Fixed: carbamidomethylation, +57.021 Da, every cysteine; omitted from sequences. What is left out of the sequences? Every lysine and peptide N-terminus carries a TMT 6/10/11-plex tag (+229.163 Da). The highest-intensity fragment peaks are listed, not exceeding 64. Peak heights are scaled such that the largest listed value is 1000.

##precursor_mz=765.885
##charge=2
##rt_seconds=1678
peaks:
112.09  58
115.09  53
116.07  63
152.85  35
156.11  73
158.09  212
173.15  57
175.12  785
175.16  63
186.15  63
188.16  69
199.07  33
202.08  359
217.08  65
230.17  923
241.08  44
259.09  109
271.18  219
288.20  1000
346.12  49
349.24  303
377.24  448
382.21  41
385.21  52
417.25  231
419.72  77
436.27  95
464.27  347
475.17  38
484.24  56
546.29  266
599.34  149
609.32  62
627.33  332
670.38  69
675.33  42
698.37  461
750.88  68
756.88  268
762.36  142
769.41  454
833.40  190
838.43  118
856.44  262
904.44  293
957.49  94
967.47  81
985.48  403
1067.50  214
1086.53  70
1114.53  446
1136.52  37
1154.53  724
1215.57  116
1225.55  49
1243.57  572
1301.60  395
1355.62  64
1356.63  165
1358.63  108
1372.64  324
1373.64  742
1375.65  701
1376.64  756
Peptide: FSYAASEEELR (confidence 99%)
PTMs: only the fixed ones; Calculated monoisotopic mass: 1529.7565 Da; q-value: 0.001; Residues whose order the peaks leave open: none
Fragment ions: immonium R-NH3 112.09; y1-NH3 158.09; y1 175.12; internal SE-H2O 199.07; internal SE 217.08; tag ion 230.17; internal EE-H2O 241.08; internal EE 259.09; y2-NH3 271.18; y2 288.20; internal SEE 346.12; a1 349.24; b1 377.24; y3 417.25; a2 436.27; b2 464.27; internal SEEE 475.17; y4 546.29; a3 599.34; b3-H2O 609.32; b3 627.33; a4 670.38; y5 675.33; b4 698.37; p-H2O^2 756.88; y6 762.36; b5 769.41; y7 833.40; b6-H2O 838.43; b6 856.44; y8 904.44; a7 957.49; b7-H2O 967.47; b7 985.48; y9 1067.50; a8 1086.53; b8 1114.53; y10-H2O 1136.52; y10 1154.53; a9 1215.57; b9-H2O 1225.55; b9 1243.57

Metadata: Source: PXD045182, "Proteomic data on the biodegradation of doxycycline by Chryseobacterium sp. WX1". The sample material stems from Chryseobacterium sp. P567. The peptides come from proteins digested with trypsin. The measurements used Orbitrap Exploris 480 as the mass spectrometer and HCD for fragmentation.